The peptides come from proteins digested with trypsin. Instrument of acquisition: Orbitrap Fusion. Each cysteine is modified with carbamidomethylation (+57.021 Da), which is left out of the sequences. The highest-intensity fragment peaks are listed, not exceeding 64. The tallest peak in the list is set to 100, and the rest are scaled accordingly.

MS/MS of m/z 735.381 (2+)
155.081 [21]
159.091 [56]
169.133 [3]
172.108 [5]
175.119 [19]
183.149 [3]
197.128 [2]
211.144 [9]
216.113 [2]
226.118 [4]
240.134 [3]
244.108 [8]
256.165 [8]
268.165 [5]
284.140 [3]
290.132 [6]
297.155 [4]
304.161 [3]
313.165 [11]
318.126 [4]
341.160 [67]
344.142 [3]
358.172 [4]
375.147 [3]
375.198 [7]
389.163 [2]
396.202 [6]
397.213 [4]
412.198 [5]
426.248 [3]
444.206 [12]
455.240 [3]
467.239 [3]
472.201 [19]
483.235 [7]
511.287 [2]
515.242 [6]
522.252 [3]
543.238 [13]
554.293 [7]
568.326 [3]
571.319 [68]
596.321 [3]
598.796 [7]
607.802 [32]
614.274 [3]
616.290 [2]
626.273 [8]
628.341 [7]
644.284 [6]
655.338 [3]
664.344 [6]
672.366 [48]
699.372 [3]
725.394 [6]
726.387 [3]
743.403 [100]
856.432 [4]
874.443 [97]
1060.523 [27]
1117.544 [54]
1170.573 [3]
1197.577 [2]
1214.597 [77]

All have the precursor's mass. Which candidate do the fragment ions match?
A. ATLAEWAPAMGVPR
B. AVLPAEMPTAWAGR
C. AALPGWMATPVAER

Which one? C, AALPGWMATPVAER. Looking at matched b and y ions, we get 1 for A, 1 for B and 14 for C.

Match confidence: 99%
Peak assignments: 155.081 internal-PG | 159.091 W immonium | 169.133 internal-PV-CO | 175.119 y1+ | 183.149 internal-LP-CO | 197.128 internal-PV | 211.144 internal-LP | 216.113 internal-GW-CO | 244.108 internal-GW | 256.165 b3+ | 268.165 internal-LPG | 290.132 internal-WM-CO | 304.161 y2+ | 318.126 internal-WM | 341.160 internal-PGW | 358.172 y3-NH3+ | 375.147 internal-GWM | 375.198 y3+ | 389.163 internal-WMA | 472.201 internal-PGWM | 522.252 y9-NH3++ | 543.238 internal-PGWMA | 554.293 y5-NH3+ | 568.326 a6+ | 571.319 y5+ | 596.321 b6+ | 598.796 y11-H2O++ | 607.802 y11++ | 644.284 internal-PGWMAT | 655.338 y6-NH3+ | 664.344 y12++ | 672.366 y6+ | 725.394 y7-H2O+ | 743.403 y7+ | 856.432 y8-H2O+ | 874.443 y8+ | 1060.523 y9+ | 1117.544 y10+ | 1197.577 y11-NH3+ | 1214.597 y11+